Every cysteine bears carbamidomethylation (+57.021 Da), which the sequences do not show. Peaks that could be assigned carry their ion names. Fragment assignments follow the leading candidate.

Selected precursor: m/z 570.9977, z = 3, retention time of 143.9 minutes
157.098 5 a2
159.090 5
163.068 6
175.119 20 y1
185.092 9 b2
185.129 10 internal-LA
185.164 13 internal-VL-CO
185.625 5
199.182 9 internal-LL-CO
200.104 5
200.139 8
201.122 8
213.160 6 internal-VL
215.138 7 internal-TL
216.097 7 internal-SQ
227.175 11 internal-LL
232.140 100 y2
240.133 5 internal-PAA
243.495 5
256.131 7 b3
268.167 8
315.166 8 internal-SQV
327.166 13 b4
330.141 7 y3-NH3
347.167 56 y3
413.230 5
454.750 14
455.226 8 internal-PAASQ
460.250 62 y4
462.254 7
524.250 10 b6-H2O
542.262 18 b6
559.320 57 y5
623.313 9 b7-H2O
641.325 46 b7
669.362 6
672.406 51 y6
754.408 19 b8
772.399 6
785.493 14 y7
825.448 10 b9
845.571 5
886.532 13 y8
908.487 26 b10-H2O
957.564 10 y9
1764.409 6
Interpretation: SPAASQVLATLLVLN(deam)GR [high]
Theoretical neutral mass: 1709.9676 Da; Share of listed intensity explained: 87%; Organism: Cupriavidus metallidurans; Order not shown by the fragments: S1-P2, S5-Q6

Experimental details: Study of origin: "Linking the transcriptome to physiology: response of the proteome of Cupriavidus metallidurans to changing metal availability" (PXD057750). Source species: Cupriavidus metallidurans CH34. Sample conditions: medium: Tris-buffered mineral salt medium with sodium gluconate. The protein sample was treated with trypsin for digestion. Acquisition: HCD on Orbitrap Exploris 480.